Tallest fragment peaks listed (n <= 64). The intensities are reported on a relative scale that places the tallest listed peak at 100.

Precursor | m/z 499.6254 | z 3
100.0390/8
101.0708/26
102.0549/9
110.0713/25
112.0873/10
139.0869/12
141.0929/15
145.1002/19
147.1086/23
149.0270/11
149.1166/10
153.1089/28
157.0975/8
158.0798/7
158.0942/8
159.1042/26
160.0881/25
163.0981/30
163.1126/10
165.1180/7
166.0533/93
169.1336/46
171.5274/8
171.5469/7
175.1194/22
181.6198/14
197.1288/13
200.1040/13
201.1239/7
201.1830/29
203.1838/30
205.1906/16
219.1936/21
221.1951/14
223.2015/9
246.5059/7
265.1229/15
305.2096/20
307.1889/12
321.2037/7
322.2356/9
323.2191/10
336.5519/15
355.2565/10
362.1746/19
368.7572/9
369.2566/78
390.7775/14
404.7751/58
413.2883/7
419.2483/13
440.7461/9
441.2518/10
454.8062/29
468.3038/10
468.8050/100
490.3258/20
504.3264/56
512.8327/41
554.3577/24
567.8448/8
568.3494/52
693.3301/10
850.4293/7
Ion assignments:
166.0533: y1
265.1229: y2
362.1746: y3
369.2566: b1 2+
404.7751: b2 2+
468.8050: b3 2+
504.3264: b4 2+
568.3494: b5 2+
102.0549: y1-CH4SO
201.1239: y2-CH4SO
101.0708: imm. Q
305.2096: intact tag
Interpretation: (+304.21)-K(+304.21)AQAQPVM(+15.99), 99%
Elemental formula: C51[13C]14H113N17[15N]2O18S
Mass error: -6.6 ppm
Matched intensity: 40%
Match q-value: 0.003
Species: Capra hircus
Neutral mass: 1495.854 Da
Order not shown by the fragments: none

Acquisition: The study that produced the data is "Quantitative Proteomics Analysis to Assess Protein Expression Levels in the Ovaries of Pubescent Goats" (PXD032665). Derived from Capra hircus. Sample conditions: strain: Anhui white goat; material: ovary; itraq mix: prepubertal and pubertal ovaries. Cleavage enzyme: trypsin. Spectra from Q Exactive HF.